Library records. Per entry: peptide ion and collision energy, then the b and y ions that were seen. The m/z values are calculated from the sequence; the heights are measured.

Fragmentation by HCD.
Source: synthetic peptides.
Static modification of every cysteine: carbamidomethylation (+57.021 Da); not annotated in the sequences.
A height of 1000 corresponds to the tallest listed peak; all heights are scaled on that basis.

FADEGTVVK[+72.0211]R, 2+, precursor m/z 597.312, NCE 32
175.119/283 = y1; 219.113/616 = b2; 334.140/487 = b3; 337.713/1 = y5++; 375.235/233 = y2; 430.745/1 = y7++;
463.182/43 = b4; 474.303/388 = y3; 488.259/8 = y8++; 520.204/10 = b5; 523.777/8 = y9++; 573.372/349 = y4;
621.251/26 = b6; 674.420/314 = y5; 720.320/5 = b7; 731.441/929 = y6; 819.388/7 = b8; 860.484/452 = y7;
975.511/1000 = y8; 1019.504/3 = b9; 1046.548/244 = y9

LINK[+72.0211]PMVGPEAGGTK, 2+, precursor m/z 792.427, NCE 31
147.113/344 = y1; 227.175/187 = b2; 248.160/14 = y2; 305.182/10 = y3; 330.172/11 = y7++; 341.218/218 = b3;
362.203/53 = y4; 433.241/104 = y5; 522.263/44 = y11++; 541.334/212 = b4; 576.310/17 = b10++; 622.321/30 = y12++;
638.387/14 = b5; 659.336/141 = y7; 679.343/9 = y13++; 716.357/329 = y8; 815.426/95 = y9; 868.496/19 = b7;
925.518/12 = b8; 946.466/58 = y10; 1043.519/1000 = y11; 1243.635/49 = y12; 1357.678/22 = y13; 1437.741/8 = b14

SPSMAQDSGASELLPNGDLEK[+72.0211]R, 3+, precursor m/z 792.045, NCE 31
175.119/461 = y1; 185.092/143 = b2; 395.209/85 = y6++; 403.165/75 = b4; 500.757/314 = y8++; 504.278/136 = y3;
557.299/51 = y9++; 602.260/105 = b6; 617.362/84 = y4; 717.287/58 = b7; 732.389/15 = y5; 757.396/138 = y13++;
789.410/88 = y6; 829.423/91 = y15++; 903.453/18 = y7; 932.378/73 = b10; 1000.506/1000 = y8; 1019.410/8 = b11;
1052.005/7 = y19++; 1095.521/13 = y20++; 1113.590/76 = y9; 1148.452/228 = b12; 1226.674/17 = y10; 1374.621/42 = b14

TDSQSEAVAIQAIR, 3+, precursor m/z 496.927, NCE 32
175.119/701 = y1; 217.082/174 = b2; 288.203/117 = y2; 300.695/75 = y5++; 359.240/229 = y3; 432.173/137 = b4;
487.299/1000 = y4; 519.205/26 = b5; 600.383/392 = y5; 648.247/18 = b6; 671.420/468 = y6; 719.284/143 = b7;
770.488/93 = y7; 818.353/101 = b8; 889.390/11 = b9; 1057.600/34 = y10

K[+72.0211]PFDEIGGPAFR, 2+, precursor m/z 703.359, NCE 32
175.119/411 = y1; 298.176/325 = b2; 322.187/104 = y2; 393.224/30 = y3; 430.213/25 = b7++; 445.245/615 = b3;
481.241/120 = y9++; 490.277/108 = y4; 507.251/29 = b9++; 547.299/213 = y5; 554.775/20 = y10++; 560.271/247 = b4;
603.301/504 = y11++; 604.320/1000 = y6; 689.314/80 = b5; 717.404/451 = y7; 846.447/336 = y8; 916.441/59 = b8;
961.474/898 = y9; 1108.542/483 = y10; 1205.595/553 = y11

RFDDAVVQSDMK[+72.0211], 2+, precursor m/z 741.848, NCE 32
304.177/175 = b2; 402.206/443 = b7++; 419.204/259 = b3; 465.201/547 = y3; 466.235/355 = b8++; 475.237/164 = y8++;
534.231/1000 = b4; 552.233/812 = y4; 567.265/667 = b10++; 590.264/199 = y10++; 605.268/292 = b5; 632.785/175 = b11++;
680.292/139 = y5; 704.336/937 = b6; 779.360/307 = y6; 803.405/948 = b7; 878.429/179 = y7; 931.463/433 = b8;
949.466/253 = y8

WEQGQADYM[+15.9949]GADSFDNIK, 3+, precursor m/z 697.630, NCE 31
147.113/735 = y1; 260.197/96 = y2; 316.129/896 = b2; 374.240/251 = y3; 444.188/301 = b3; 489.267/235 = y4;
501.209/231 = b4; 557.248/321 = y10++; 629.268/186 = b5; 638.779/146 = y11++; 700.305/269 = b6; 723.367/277 = y6;
731.811/11 = y13++; 815.332/570 = b7; 838.394/1000 = y7; 909.431/234 = y8; 966.453/962 = y9; 978.395/62 = b8;
1113.488/169 = y10; 1276.551/34 = y11

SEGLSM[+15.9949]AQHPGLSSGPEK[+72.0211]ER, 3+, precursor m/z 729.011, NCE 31
175.119/202 = y1; 217.082/1000 = b2; 274.103/845 = b3; 304.162/23 = y2; 365.690/176 = y5++; 387.187/113 = b4;
394.201/150 = y6++; 437.717/101 = y7++; 566.286/16 = y10++; 614.812/519 = y11++; 683.341/67 = y12++; 692.292/12 = b7;
730.373/116 = y5; 747.371/237 = y13++; 782.889/259 = y14++; 787.394/161 = y6; 856.407/327 = y15++; 874.427/311 = y7;
899.923/458 = y16++; 941.436/16 = b18++; 956.465/120 = y17++; 957.409/120 = b9; 961.458/150 = y8; 984.976/771 = y18++;
1111.484/20 = b11; 1131.564/55 = y10; 1228.617/529 = y11; 1365.676/59 = y12

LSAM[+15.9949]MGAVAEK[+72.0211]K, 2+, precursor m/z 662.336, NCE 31
147.113/594 = y1; 201.123/502 = b2; 272.160/311 = b3; 347.229/203 = y2; 419.196/34 = b4; 476.271/256 = y3;
547.309/328 = y4; 605.794/1000 = y11++; 646.377/132 = y5; 678.295/140 = b7; 717.414/203 = y6; 774.436/465 = y7;
848.400/13 = b9; 905.476/373 = y8; 977.443/16 = b10; 1123.549/18 = y10; 1177.559/46 = b11; 1210.581/271 = y11

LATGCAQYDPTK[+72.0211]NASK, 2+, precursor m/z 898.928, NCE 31
147.113/45 = y1; 185.128/308 = b2; 234.145/193 = y2; 286.176/34 = b3; 305.182/206 = y3; 343.198/39 = b4;
419.225/229 = y4; 619.341/133 = y5; 702.324/12 = b7; 720.389/54 = y6; 727.833/62 = y12++; 756.343/8 = y13++;
817.441/1000 = y7; 932.468/279 = y8; 1095.532/382 = y9; 1223.590/214 = y10; 1294.627/210 = y11; 1511.679/46 = y13

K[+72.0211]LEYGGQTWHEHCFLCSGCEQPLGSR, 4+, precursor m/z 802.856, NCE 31
175.119/101 = y1; 216.632/6 = y4++; 262.151/51 = y2; 265.158/231 = y5++; 314.207/238 = b2; 319.172/146 = y3;
329.188/24 = y6++; 393.709/4 = y7++; 432.257/98 = y4; 443.250/217 = b3; 502.235/36 = y9++; 529.309/1000 = y5;
603.261/16 = y15+++; 606.313/33 = b4; 636.804/13 = b10++; 657.368/198 = y6; 663.335/13 = b5; 701.325/4 = b11++;
720.356/25 = b6; 735.988/12 = b17+++; 769.855/16 = b12++; 786.410/274 = y7; 848.415/16 = b7; 849.363/7 = y21+++;
904.387/3 = y15++; 926.390/3 = b22+++; 949.463/33 = b8; 964.084/21 = b23+++; 1003.463/63 = y9; 1103.478/27 = b17++;
1130.478/10 = y18++; 1135.542/9 = b9; 1181.001/2 = y19++; 1272.601/5 = b10; 1389.081/11 = b22++; 1401.643/16 = b11;
1510.678/2 = y13; 1538.702/20 = b12